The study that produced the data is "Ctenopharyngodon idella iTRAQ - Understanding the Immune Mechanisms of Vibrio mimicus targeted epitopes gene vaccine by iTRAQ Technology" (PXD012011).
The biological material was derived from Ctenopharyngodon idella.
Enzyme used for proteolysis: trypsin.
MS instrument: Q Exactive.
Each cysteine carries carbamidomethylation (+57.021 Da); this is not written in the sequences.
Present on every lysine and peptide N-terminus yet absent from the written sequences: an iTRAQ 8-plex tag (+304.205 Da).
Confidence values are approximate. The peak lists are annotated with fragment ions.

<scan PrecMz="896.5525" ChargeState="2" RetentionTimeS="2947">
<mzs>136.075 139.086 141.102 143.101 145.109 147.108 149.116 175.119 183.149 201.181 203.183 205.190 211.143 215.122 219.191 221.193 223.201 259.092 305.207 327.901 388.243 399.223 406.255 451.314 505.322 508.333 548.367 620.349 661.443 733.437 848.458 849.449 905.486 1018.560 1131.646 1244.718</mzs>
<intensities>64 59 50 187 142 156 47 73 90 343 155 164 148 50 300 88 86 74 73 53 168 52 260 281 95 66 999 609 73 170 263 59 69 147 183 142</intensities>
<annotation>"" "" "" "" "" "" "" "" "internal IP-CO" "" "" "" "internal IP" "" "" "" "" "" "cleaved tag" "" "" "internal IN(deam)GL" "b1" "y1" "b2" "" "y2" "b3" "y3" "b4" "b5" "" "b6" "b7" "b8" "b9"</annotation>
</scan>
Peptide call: TVDIN(deam)GLIIPK, probability 0.99
Chemical formula: C68[13C]14H142N18[15N]2O23 | Bond coverage: 10 of 10 | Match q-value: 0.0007 | Order not fixed by the main ion series: none